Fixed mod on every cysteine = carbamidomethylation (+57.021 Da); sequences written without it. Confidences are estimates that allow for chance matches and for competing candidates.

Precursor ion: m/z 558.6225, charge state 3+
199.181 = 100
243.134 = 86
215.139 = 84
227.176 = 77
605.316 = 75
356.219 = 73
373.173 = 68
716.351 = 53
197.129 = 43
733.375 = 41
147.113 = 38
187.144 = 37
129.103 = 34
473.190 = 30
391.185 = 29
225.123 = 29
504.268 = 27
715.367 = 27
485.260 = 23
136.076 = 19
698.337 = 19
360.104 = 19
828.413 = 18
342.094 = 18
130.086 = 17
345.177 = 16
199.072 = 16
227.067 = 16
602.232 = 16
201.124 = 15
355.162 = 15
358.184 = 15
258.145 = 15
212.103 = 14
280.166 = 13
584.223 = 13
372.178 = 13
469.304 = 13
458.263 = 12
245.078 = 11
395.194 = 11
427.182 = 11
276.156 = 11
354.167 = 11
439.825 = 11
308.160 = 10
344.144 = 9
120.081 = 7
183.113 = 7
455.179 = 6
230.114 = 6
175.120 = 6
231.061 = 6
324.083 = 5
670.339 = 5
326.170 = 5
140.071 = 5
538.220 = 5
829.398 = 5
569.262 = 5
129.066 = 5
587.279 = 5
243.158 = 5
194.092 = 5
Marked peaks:
y1-H2O	129.103
y1-NH3	130.086
y1	147.113
internal TI-CO	187.144
internal TI-H2O	197.129
a2	199.181
internal QT-H2O	212.103
internal TI	215.139
internal LE-H2O	225.123
internal ED-H2O	227.067
b2	227.176
internal QT	230.114
internal DD	231.061
internal LE	243.134
internal ED	245.078
y2-H2O	258.145
y2	276.156
internal EDD-H2O	342.094
internal DDI	344.144
internal ELE-H2O	354.167
b3	356.219
y6-H2O²⁺	358.184
internal EDD	360.104
internal ELE	372.178
y3-H2O	373.173
y3	391.185
b4	469.304
internal LEDD	473.190
internal LELE	485.260
y4	504.268
y5	605.316
y6-H2O	715.367
y6-NH3	716.351
y6	733.375
Best hit: ILELEDDIQTIS[+27.9949]EK
Confidence: 0.90
Mods: formylation on S12
Intensity explained: 80%
From protein: Calcium-binding and coiled-coil domain-containing protein 1 (CALCOCO1, Q9P1Z2)
Residues: 230-243
Organism: Homo sapiens
Measured neutral mass: 1672.846 Da
Residues the ladder does not order: E5-I8

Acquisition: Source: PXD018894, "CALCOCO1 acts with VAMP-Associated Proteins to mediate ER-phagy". The material is from Homo sapiens. Sample details: strain: Flp-In T-REx HEK293; material: cell lysate; genotype: stable expression of EGFP-CALCOCO1; treatment: bait: EGFP-CALCOCO1; extract: GFP immunoprecipitate. Proteolysis was carried out with trypsin. Peptides were fragmented with HCD and the spectra were recorded on Q Exactive.